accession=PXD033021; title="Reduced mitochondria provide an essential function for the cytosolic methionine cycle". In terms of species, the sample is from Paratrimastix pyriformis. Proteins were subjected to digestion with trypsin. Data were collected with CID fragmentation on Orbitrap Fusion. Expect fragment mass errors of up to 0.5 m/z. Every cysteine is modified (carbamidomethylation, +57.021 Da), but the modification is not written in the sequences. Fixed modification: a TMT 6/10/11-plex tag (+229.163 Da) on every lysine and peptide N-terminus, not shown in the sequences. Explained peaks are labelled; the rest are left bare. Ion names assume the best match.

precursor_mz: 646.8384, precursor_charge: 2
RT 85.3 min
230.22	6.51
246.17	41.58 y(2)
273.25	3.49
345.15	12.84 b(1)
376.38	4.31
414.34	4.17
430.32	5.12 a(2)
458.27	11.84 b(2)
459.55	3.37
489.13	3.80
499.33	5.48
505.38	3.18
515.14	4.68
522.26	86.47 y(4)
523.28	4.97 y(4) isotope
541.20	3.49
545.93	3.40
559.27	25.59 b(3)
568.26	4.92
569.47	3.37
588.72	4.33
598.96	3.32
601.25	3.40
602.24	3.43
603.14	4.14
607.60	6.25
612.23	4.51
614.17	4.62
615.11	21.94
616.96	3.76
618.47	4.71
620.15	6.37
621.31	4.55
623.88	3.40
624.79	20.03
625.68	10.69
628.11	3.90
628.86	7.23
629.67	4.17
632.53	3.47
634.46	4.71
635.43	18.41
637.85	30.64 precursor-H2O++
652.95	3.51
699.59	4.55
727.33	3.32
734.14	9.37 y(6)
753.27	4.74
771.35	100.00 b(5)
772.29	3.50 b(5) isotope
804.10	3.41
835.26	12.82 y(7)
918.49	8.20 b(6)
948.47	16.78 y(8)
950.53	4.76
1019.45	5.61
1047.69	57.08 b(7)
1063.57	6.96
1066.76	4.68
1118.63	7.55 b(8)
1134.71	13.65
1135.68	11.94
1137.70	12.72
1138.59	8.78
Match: DITPDFQ[+0.9840]AR (0.99)
Modifications: deamidation on Q7; Molecular formula: C54[13C]4H90N13[15N]O19; Calculated monoisotopic mass: 1291.6611 Da; Precursor error: +0.9 ppm; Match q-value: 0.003; Species: Paratrimastix pyriformis; Precursor neutral mass: 1291.662 Da